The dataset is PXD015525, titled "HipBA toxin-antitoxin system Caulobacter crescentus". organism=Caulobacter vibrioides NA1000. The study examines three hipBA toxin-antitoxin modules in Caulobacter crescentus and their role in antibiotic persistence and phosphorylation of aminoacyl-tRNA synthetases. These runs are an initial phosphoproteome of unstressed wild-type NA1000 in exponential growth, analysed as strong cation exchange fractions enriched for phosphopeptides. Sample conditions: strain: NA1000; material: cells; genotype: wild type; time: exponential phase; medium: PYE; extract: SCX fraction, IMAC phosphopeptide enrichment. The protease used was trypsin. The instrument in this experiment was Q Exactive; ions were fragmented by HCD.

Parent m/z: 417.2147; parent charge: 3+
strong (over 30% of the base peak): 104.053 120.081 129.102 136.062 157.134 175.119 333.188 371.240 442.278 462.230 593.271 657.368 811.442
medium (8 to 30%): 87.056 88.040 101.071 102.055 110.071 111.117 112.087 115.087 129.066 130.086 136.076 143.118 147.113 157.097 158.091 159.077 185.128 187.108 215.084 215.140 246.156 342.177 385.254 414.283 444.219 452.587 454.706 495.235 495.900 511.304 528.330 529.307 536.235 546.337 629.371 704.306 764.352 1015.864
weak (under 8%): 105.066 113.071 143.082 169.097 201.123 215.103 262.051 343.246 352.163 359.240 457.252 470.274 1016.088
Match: RTIASQMESAR, 0.99
Modifications: none
Calculated mass: 1248.6245 Da
Precursor mass error: -1.8 ppm
Matched intensity: 42%
Protein's organism: Caulobacter vibrioides
Neutral mass: 1248.622 Da
Ion assignments: {"y1": 175.12, "y2": 246.16, "y3": 333.19, "y4": 462.23, "y5": 593.27, "b3": 371.24, "b4": 442.28, "b5": 529.31, "b6": 657.37, "y1-17": 158.09, "y4-18": 444.22, "y6-17": 704.31, "y6-18^2": 352.16, "a3": 343.25, "a4": 414.28, "a6": 629.37, "imm(Q)": 101.07, "imm(E)": 102.06, "imm(M)": 104.05, "imm(R-17)": 112.09}